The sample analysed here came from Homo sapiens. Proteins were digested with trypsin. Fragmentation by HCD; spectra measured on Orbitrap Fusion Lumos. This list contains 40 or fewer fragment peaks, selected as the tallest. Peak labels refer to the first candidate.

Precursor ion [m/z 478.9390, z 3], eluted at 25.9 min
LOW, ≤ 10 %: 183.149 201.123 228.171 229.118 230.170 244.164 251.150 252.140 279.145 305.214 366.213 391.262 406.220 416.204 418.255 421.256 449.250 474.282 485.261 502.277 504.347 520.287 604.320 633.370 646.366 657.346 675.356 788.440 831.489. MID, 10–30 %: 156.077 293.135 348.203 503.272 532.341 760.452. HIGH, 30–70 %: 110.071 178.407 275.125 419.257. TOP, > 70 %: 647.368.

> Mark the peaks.
110.071 H immonium, 156.077 y1, 201.123 ID-CO internal, 229.118 ID internal, 251.150 LH internal, 252.140 y4^2+, 275.125 y2-H2O, 293.135 y2, 305.214 whole tag, 348.203 PLH internal, 391.262 a1, 406.220 y3, 419.257 b1, 449.250 TPLH internal, 485.261 y4-H2O, 503.272 y4, 504.347 a2, 532.341 b2, 604.320 y5, 647.368 b3, 657.346 y6-H2O, 675.356 y6, 760.452 b4, 788.440 y7, 831.489 b5

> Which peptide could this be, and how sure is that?
[+304.2071]-NIDLATPLHH
Confidence in the match: 0.99

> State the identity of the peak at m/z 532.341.
Identity of m/z 532.341: b2 - the first 2 residues (NI), charge 1+.

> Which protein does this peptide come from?
Sec1 family domain-containing protein 1 (SCFD1, Q8WVM8), residues 264 to 273.

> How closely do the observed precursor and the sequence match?
Calculated m/z: 478.9390; error: 0.0 ppm.

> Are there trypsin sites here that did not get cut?
The peptide contains none.